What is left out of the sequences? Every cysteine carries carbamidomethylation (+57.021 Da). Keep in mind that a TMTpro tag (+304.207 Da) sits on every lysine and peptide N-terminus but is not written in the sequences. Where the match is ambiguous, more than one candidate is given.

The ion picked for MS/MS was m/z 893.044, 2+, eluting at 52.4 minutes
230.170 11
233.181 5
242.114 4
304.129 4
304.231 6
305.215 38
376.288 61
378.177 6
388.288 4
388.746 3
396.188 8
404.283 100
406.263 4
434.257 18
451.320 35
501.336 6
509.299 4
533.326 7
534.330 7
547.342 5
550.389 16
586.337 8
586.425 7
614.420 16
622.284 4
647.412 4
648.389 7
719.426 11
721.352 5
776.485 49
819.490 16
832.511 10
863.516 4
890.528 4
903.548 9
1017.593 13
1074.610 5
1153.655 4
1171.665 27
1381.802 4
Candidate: VPLPGPGSPEVK
Reliability: 99%
Lower-ranked matches: none found
Modifications: only the fixed ones; Molecular formula: C70[13C]14H139N15[15N]4O22; Calculated monoisotopic mass: 1784.0693 Da; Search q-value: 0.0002; Observed mass: 1784.073 Da; Residues whose order the peaks leave open: P6-G7, P9-E10
Fragment ions: {"y1+": 451.32, "y2+": 550.39, "y4+": 776.49, "y5+": 863.52, "y7+": 1017.59, "y7++": 509.30, "y8+": 1074.61, "y9+": 1171.67, "y9++": 586.34, "y11+": 1381.80, "b1+": 404.28, "b2+": 501.34, "b3+": 614.42, "y9-H2O+": 1153.66, "a1+": 376.29, "a3+": 586.43, "internal-PGS": 242.11, "internal-PGPGS": 396.19, "intact tag": 305.22}
Likely co-fragmented peptide: EITALAPSTM(ox)K, 2+, precursor 893.52. Ions: b2+ 547.34, b3+ 648.39, b4+ 719.43, b5+ 832.51, b6+ 903.55

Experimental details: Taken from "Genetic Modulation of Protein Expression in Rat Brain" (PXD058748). Species sampled: Rattus norvegicus. The enzyme used for digestion was trypsin. Instrument and fragmentation method: Orbitrap Fusion, HCD.